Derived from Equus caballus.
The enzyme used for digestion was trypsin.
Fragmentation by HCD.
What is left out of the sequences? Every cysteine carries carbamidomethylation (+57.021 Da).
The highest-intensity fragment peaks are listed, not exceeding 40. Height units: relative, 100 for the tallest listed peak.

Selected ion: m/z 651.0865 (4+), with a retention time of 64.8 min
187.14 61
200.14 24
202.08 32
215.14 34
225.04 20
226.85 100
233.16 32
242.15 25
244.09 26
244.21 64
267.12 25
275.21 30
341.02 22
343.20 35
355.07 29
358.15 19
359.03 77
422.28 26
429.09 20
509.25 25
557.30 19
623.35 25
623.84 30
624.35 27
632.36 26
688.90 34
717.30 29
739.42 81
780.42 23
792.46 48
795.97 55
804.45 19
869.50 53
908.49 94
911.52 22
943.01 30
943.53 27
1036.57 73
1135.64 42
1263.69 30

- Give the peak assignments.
  187.14 internal LT-CO
202.08 internal SN
215.14 internal LT
242.15 internal IQ
244.09 internal NE
275.21 y2
343.20 internal TIQ
422.28 y3
623.35 y11-H2O^2+
623.84 y11-NH3^2+
632.36 y11^2+
688.90 y12^2+
717.30 b7
739.42 y13^2+
780.42 y6
795.97 y14^2+
869.50 y15^2+
908.49 y8
943.01 y16^2+
1036.57 y9
1135.64 y10
1263.69 y11

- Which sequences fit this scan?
  ASSNEEVM[+15.9949]FLTIQVKGATQEFKK - near certain

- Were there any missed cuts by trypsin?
  2 missed, following K15 and K22.

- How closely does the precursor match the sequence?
  That is an error of +0.5 ppm, since the calculated m/z is 651.0862.